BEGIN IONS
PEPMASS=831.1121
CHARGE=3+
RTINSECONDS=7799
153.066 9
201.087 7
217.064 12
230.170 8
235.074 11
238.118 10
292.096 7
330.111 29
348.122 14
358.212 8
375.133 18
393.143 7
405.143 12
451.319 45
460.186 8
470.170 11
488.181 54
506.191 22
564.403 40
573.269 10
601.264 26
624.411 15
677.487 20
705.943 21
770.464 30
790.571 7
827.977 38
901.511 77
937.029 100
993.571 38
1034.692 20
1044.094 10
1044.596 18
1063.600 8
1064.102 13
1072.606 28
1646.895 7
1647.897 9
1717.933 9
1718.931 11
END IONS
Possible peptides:
1. (+42.01)-ASM(+15.99)GTLAFDEYGRPFLIIK(+304.21), 0.99
Modified residues: acetylation on the N-terminus, oxidation on M3 and a TMTpro tag on K19 | Chemical formula: C109[13C]7H180N24[15N]2O32S | Calculated monoisotopic mass: 2490.3153 Da | Precursor mass error: -0.3 ppm | Share of listed intensity explained: 87% | Cleavages seen: 15 of 18 | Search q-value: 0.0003 | Protein: T-complex protein 1 subunit epsilon (CCT5, P48643) | Residues: 2-20 | Observed mass: 2490.314 Da | Order taken from the database: A1-S2, G12-R13, P14-F15
Marked peaks: 201.09 is b2 | 217.06 is int(SM(+15.99)-H2O) | 235.07 is int(SM(+15.99)) | 292.10 is int(SM(+15.99)G) | 330.11 is b3-H2O | 348.12 is b3 | 358.21 is int(PFL) | 393.14 is int(SM(+15.99)GT) | 405.14 is b4 | 451.32 is y1 | 488.18 is b5-H2O | 506.19 is b5 | 564.40 is y2 | 601.26 is b6-H2O | 624.41 is y8++ | 677.49 is y3 | 705.94 is y9++ | 770.46 is y10++ | 790.57 is y4 | 827.98 is y11++ | 901.51 is y12++ | 937.03 is y13++ | 993.57 is y14++ | 1034.69 is y6 | 1044.09 is y15++ | 1044.60 is y15++ isotope | 1063.60 is y16-H2O++ | 1064.10 is y16-NH3++ | 1072.61 is y16++

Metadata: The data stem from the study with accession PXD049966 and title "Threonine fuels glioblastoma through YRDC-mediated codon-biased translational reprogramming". Species: Homo sapiens. The peptides result from digestion with trypsin. The mass spectrometer used was Orbitrap Fusion Lumos, with HCD as the fragmentation method.